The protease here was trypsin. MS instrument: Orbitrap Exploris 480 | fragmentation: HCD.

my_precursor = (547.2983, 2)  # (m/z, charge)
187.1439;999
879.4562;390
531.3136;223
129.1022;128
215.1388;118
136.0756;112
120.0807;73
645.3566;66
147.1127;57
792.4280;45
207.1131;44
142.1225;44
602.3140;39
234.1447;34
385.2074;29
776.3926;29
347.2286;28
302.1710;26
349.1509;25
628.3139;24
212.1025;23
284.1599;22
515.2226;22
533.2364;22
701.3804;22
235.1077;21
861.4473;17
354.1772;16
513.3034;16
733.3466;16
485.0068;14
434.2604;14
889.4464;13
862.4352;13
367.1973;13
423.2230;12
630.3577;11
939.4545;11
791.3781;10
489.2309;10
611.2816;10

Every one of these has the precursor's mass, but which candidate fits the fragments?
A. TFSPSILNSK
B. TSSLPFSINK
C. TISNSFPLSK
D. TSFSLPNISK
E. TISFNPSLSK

E

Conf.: confident
Peak labels:
120.0807	imm F
129.1022	y1-H2O
147.1127	y1
187.1439	a2
207.1131	internal SF-CO
212.1025	internal NP
215.1388	b2
234.1447	y2
235.1077	internal SF
284.1599	b3-H2O
302.1710	b3
347.2286	y3
349.1509	internal SFN
385.2074	internal PSLS
434.2604	y4
513.3034	y5-H2O
531.3136	y5
645.3566	y6
792.4280	y7
861.4473	y8-H2O
862.4352	y8-NH3
879.4562	y8